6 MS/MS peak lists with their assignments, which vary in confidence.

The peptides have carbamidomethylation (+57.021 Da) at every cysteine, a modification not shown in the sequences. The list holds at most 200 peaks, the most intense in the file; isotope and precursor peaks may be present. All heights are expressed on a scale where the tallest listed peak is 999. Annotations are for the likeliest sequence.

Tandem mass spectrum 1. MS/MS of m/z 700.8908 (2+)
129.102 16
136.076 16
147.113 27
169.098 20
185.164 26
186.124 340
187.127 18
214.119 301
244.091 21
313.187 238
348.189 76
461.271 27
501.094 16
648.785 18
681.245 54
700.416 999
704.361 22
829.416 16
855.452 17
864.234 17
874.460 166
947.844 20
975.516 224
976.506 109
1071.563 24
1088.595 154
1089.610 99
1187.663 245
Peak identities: y(1) +K 147.113; y(11) 1088.595; y(12) +V 1187.663; b(2) +NV 214.119; b(3) +V 313.187; y(1)-H2O 129.102; y(11)-NH3 1071.563; a(2) 186.124; a(2) 13C 187.127
Likeliest peptide: NVVGSGSKIPLSDK
Assignment confidence: 60%

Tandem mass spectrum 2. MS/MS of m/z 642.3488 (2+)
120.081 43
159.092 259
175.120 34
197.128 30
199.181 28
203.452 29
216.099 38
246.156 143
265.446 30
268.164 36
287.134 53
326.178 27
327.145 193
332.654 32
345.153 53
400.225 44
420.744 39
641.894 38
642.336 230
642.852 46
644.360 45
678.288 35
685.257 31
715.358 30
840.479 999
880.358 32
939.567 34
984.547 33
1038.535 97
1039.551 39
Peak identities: y(1) +R 175.120; y(3) +QP 400.225; y(5) +LM 644.360; y(7) +PV 840.479; y(7)^2 420.744; b(3) +GTW 345.153; b(3)-H2O 327.145; VP internal 197.128; imm. W 159.092
Likeliest peptide: GTWVPVLMQPR
Assignment confidence: 70%

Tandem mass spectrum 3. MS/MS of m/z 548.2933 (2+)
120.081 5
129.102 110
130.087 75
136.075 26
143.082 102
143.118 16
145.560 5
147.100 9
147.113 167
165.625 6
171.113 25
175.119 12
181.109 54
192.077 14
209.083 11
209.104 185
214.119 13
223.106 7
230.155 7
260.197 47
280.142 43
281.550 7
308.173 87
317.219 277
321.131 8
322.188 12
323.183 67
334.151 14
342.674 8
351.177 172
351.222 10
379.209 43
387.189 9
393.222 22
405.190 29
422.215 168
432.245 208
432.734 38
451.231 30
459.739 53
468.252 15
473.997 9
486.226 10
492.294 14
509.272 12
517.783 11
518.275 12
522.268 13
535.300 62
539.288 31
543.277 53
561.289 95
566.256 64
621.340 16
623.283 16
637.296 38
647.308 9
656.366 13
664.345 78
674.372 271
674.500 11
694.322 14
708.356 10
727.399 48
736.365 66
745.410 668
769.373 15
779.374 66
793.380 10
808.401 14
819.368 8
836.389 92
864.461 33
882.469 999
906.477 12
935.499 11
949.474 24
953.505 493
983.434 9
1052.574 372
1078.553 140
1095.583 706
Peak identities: y(1) +K 147.113; y(7) 882.469; y(8) +A 953.505; b(2) +AA 143.082; b(3) +A 214.119; b(6) +VET 543.277; b(8) +YS 793.380; b(9) +R 949.474; y(1)-H2O 129.102; y(1)-NH3 130.087; y(4)-H2O 535.300; y(7)-H2O 864.461; y(7)-H2O^2 432.734; y(8)-H2O 935.499; y(8)-H2O^2 468.252; p-H2O^2 539.288; p 1095.583; imm. Y 136.075
Likeliest peptide: AAAVETYSRK
Assignment confidence: 40%

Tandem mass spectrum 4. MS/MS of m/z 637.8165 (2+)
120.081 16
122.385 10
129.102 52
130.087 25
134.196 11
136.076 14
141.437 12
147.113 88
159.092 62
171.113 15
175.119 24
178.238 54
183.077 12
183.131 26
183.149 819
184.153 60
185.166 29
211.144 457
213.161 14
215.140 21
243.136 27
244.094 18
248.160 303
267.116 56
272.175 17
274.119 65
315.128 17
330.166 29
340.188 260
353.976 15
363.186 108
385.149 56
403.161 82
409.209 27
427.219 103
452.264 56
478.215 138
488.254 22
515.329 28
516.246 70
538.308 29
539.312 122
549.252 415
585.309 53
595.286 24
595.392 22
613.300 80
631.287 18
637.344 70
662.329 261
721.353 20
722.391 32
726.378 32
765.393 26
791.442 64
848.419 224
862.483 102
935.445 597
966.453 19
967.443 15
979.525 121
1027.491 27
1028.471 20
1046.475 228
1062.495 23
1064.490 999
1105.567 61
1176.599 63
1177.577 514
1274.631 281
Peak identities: no ion series assigned
Likeliest peptide: unknown

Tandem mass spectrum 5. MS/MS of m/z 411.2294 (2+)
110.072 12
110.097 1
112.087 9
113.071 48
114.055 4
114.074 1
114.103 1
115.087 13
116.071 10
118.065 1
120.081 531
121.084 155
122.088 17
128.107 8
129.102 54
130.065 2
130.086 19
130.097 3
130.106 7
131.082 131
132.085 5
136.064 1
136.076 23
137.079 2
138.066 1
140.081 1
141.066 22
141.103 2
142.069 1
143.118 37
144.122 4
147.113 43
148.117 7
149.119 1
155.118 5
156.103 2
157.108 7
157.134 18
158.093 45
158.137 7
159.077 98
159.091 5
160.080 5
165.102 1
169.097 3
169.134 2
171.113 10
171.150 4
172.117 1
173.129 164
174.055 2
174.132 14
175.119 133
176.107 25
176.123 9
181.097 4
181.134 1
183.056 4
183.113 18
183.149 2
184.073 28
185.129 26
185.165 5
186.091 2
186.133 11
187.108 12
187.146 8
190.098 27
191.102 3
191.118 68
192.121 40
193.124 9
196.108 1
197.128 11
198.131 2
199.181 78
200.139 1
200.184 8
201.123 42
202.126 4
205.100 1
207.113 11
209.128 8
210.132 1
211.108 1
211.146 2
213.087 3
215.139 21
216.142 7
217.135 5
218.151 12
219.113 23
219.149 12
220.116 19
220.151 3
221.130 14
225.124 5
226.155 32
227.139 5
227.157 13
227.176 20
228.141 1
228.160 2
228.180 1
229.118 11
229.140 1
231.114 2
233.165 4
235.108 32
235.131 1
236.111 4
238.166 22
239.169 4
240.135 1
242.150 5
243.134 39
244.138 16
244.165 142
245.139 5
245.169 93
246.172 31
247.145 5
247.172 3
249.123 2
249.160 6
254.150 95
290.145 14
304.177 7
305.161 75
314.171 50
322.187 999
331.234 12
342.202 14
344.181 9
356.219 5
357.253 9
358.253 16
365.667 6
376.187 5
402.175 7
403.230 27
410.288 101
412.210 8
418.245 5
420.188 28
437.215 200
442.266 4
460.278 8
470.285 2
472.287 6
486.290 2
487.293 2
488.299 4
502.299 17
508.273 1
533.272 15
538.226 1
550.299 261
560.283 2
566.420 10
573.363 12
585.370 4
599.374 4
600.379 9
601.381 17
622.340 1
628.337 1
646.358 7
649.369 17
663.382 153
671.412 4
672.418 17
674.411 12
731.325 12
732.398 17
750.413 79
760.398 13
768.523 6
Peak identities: y(1) +R 175.119; y(2) +F 322.187; y(3) +D 437.215; y(4) +L 550.299; y(5) +L 663.382; y(6) +S 750.413; b(2) +AS 159.077; y(1)-H2O 157.108; y(1)-NH3 158.093; y(2)-H2O 304.177; y(2)-NH3 305.161; y(3)-NH3 420.188; y(4)-NH3 533.272; y(5)-NH3 646.358; y(6)-H2O 732.398; b(2)-H2O 141.066; b(3)-H2O 254.150; a(2) 131.082; a(3) 244.165; SL-CO internal 173.129; SL-H2O internal 183.113; LL-CO internal 199.181; SL internal 201.123; LL internal 227.176; LD internal 229.118; LLD internal 342.202; LDF internal 376.187; imm. R-NH3 112.087; imm. F 120.081; a(2) 13C 132.085; b(2)-H2O 13C 142.069; b(2) 13C 160.080; SL-CO internal 13C 174.132; y(1) 13C 176.123; LL-CO internal 13C 200.184; SL internal 13C 202.126; LL internal 13C 228.180
Likeliest peptide: ASLLDFR
Assignment confidence: 95%

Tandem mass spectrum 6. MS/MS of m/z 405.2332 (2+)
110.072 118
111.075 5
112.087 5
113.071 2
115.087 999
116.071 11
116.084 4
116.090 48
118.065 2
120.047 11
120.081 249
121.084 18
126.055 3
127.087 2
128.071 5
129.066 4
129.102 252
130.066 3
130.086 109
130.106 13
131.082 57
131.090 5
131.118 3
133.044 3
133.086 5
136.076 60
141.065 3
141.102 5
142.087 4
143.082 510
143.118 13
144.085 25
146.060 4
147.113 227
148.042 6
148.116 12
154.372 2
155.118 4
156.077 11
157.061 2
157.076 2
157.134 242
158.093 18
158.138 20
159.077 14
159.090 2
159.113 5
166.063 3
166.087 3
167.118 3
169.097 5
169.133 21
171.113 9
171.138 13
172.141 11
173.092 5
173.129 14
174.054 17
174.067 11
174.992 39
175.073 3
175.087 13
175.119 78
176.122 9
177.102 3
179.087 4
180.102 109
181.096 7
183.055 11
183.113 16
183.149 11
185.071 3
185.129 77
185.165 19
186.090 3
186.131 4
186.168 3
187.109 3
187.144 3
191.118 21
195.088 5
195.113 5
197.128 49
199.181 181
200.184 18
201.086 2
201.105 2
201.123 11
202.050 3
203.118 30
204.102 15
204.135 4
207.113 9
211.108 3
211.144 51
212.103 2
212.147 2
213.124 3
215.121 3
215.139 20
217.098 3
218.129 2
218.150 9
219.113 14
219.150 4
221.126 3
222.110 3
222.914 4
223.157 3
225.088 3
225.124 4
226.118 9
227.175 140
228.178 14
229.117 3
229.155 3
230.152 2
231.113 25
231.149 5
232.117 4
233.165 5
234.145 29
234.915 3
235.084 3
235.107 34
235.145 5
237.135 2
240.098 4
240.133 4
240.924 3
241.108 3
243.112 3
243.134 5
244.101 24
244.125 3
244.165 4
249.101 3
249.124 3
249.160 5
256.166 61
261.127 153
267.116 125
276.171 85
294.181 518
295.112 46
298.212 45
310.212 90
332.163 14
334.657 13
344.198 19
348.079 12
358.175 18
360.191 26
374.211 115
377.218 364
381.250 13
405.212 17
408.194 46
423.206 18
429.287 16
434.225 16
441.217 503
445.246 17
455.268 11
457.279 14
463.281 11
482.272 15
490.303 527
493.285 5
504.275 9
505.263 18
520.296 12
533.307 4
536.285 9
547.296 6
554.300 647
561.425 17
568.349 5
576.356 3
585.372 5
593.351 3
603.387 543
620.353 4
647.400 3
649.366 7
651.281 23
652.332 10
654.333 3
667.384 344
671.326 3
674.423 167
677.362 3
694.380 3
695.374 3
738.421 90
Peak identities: y(1) +K 147.113; y(2) +F 294.181; y(3) +M[Oxidation] 441.217; y(4) +L 554.300; y(5) +L 667.384; y(6) +A 738.421; b(2) +AA 143.082; b(3) +L 256.166; y(1)-H2O 129.102; y(1)-NH3 130.086; y(2)-H2O 276.171; y(3)-CH4SO 377.218; y(3)-H2O 423.206; y(4)-CH4SO 490.303; y(5)-CH4SO 603.387; y(6)-CH4SO 674.423; a(2) 115.087; AL-CO internal 157.134; AL internal 185.129; LL-CO internal 199.181; LL internal 227.175; LM[Oxidation] internal 261.127; M[Oxidation]F-CO internal 267.116; M[Oxidation]F internal 295.112; ALL internal 298.212; LLM[Oxidation] internal 374.211; LM[Oxidation]F internal 408.194; ALLM[Oxidation] internal 445.246; imm. F 120.081; a(2) 13C 116.090; imm. F 13C 121.084; y(1)-H2O 13C 130.106; y(1)-NH3 13C 131.090; b(2) 13C 144.085; y(1) 13C 148.116; AL-CO internal 13C 158.138; AL internal 13C 186.131; LL-CO internal 13C 200.184; LL internal 13C 228.178
Likeliest peptide: AALLM[Oxidation]FK
Assignment confidence: 95%

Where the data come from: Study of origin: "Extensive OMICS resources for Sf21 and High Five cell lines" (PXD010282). The study covers Spodoptera frugiperda and Trichoplusia ni. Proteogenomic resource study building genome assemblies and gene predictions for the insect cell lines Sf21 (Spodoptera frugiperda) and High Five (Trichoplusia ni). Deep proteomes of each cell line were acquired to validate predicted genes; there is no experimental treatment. The proteins were cleaved with trypsin. Fragment peaks have been charge-reduced to 1+ wherever their charge could be determined.